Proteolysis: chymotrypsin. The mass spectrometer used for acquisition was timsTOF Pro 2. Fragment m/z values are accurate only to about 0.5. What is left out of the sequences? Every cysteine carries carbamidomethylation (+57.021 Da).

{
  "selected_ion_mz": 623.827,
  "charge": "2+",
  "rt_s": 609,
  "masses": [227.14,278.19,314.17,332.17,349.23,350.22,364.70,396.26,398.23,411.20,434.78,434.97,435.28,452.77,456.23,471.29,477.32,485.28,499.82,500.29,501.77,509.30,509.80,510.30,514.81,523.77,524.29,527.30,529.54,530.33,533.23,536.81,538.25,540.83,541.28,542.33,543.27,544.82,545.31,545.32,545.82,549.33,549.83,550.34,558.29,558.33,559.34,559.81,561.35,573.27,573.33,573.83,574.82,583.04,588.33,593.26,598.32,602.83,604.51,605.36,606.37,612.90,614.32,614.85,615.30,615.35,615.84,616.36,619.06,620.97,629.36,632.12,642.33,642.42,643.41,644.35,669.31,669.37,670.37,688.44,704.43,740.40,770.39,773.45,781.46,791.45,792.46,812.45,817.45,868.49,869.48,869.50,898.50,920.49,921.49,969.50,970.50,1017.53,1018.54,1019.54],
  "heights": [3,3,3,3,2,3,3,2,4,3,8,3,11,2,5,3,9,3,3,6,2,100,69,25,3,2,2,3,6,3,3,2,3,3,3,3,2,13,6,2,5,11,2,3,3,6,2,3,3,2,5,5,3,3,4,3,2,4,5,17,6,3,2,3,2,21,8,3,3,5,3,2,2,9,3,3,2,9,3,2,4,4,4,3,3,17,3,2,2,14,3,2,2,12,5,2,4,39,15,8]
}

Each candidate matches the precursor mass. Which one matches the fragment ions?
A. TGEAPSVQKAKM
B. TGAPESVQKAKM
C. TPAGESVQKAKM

B = TGAPESVQKAKM.

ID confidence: 99%
Labelled peaks: 278.19 y2 | 332.17 y3-NH3 | 349.23 y3 | 456.23 b5 | 477.32 y4 | 509.30 y9^2 | 544.82 y10^2 | 549.33 b11^2 | 588.33 y5-NH3 | 605.36 y5 | 606.37 y5 isotope | 642.42 b7 | 643.41 b7 isotope | 704.43 y6 | 770.39 b8 | 773.45 y7-H2O | 791.45 y7 | 792.46 y7 isotope | 898.50 b9 | 920.49 y8 | 921.49 y8 isotope | 969.50 b10 | 1017.53 y9 | 1018.54 y9 isotope